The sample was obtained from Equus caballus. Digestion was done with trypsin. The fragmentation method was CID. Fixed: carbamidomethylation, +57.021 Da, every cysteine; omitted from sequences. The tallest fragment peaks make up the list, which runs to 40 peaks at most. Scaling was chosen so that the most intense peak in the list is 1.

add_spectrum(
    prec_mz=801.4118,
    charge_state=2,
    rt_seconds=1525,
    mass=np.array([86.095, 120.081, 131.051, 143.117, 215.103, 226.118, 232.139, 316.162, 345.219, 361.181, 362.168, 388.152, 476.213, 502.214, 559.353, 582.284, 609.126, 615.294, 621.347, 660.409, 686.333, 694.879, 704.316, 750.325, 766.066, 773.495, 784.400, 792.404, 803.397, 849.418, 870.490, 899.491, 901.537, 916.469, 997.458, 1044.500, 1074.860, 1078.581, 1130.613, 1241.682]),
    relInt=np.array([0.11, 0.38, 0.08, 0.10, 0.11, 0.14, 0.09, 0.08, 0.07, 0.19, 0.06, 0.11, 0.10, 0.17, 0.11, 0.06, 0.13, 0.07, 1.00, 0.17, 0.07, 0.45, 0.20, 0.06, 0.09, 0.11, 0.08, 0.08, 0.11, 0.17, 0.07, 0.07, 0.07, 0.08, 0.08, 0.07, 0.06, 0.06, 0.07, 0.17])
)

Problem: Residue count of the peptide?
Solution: 15 residues.

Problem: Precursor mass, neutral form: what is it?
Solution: That works out to 1600.809 Da: (m/z − 1.00728) × 2.

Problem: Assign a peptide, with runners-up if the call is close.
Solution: GLSDELALVDLDEGR (90%)

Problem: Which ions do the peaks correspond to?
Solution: L/I immonium (86.095) | a2 (143.117) | y2 (232.139) | y3 (361.181) | y4 (476.213) | b5 (502.214) | b6 (615.294) | b7 (686.333) | y6 (704.316) | p-H2O²⁺ (792.404) | y7 (803.397) | y8 (916.469)